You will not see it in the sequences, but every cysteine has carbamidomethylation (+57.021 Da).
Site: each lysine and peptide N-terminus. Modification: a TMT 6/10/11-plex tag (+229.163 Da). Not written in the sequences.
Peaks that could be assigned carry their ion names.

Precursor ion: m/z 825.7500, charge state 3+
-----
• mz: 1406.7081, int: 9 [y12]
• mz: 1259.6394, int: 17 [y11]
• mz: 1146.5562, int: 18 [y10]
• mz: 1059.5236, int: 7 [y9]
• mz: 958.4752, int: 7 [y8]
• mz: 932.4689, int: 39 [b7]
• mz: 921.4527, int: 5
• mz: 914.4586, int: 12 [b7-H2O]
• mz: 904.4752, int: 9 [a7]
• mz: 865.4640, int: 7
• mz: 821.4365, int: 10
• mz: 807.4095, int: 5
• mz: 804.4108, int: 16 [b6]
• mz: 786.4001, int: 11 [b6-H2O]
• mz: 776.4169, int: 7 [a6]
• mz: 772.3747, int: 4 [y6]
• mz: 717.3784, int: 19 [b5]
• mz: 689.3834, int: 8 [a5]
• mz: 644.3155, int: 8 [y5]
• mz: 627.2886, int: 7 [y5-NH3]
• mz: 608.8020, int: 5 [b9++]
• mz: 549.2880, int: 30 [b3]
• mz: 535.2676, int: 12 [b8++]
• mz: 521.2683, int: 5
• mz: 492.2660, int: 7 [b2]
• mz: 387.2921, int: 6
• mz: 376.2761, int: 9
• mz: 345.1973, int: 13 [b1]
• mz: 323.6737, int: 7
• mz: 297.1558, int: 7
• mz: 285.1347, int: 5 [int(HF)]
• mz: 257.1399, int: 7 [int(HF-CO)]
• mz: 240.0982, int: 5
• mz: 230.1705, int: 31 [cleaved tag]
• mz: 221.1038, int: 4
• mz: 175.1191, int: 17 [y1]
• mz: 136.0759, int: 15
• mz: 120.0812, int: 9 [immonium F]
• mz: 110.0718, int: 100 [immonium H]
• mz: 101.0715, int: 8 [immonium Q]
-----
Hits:
1) DFGPASQHFLSTSVQGPWER | confident, 99%
Formula: C109[13C]4H164N29[15N]O33; Calculated monoisotopic mass: 2474.2182 Da; Explained intensity: 83%; Source protein: Dystrophin (Dmd, P11531); Position in protein: 3037-3056; Protein's organism: Mus musculus; Order not shown by the fragments: P4-A5, S13-V14, G16-E19

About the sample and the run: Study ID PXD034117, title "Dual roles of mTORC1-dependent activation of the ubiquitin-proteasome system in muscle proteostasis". The sample was prepared from Mus musculus. Sample conditions: material: skeletal muscle. The enzyme used for digestion was trypsin. Spectrometer: Q Exactive HF.